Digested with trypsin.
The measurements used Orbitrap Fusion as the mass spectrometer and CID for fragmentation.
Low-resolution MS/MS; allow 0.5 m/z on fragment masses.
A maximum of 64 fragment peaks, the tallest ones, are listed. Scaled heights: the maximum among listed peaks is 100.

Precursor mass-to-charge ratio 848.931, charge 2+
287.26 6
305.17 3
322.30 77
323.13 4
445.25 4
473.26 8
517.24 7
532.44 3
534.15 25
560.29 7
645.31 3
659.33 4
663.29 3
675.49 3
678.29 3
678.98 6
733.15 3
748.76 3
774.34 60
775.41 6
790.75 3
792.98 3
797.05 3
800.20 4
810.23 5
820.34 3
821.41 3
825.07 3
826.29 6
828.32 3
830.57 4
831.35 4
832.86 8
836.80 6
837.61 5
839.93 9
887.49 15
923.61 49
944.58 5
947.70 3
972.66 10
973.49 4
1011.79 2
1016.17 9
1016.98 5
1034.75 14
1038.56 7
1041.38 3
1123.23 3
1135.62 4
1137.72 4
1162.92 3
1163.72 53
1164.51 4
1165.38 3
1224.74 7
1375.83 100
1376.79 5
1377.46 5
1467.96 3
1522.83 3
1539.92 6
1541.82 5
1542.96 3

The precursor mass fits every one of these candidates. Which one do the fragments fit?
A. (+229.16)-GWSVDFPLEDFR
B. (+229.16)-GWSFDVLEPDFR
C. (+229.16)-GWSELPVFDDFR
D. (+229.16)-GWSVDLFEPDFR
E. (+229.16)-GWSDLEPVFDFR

Answer: D

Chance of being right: 99%
Annotated peaks: 287.26 = b1 | 305.17 = y2-NH3 | 322.30 = y2 | 445.25 = a2 | 473.26 = b2 | 517.24 = y4-NH3 | 532.44 = a3 | 534.15 = y4 | 560.29 = b3 | 645.31 = y5-H2O | 659.33 = b4 | 663.29 = y5 | 774.34 = b5 | 775.41 = b5 13C | 839.93 = precursor-H2O(2+) | 887.49 = b6 | 923.61 = y7 | 1034.75 = b7 | 1038.56 = y8 | 1135.62 = a8 | 1137.72 = y9 | 1163.72 = b8 | 1224.74 = y10 | 1375.83 = b10 | 1376.79 = b10 13C | 1522.83 = b11